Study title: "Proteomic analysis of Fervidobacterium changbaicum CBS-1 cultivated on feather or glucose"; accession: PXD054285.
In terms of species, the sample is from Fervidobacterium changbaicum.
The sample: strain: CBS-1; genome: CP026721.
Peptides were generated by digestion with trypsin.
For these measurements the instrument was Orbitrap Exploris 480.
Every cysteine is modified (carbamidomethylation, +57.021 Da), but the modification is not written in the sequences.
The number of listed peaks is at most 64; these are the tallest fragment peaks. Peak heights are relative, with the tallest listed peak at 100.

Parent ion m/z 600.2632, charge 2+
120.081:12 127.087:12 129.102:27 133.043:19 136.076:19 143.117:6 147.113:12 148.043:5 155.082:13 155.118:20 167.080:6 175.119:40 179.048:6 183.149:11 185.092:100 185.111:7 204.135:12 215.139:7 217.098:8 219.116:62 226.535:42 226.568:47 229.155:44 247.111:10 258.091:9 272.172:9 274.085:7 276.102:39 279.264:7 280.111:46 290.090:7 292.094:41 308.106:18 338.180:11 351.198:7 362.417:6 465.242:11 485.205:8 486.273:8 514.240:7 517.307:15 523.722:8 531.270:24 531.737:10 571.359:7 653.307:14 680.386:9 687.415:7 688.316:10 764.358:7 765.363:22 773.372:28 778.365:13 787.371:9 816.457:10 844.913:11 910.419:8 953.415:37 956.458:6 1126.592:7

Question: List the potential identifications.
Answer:
* M(ox)VGNEGMNFGK, confident, 99%

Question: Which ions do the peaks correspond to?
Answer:
120.081 F immonium
129.102 y1-H2O
147.113 y1
204.135 y2
219.116 a2
247.111 b2
351.198 y3
465.242 y4
653.307 y6
953.415 y9

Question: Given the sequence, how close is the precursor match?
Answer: By calculation the m/z is 600.2628, which means an error of +0.6 ppm.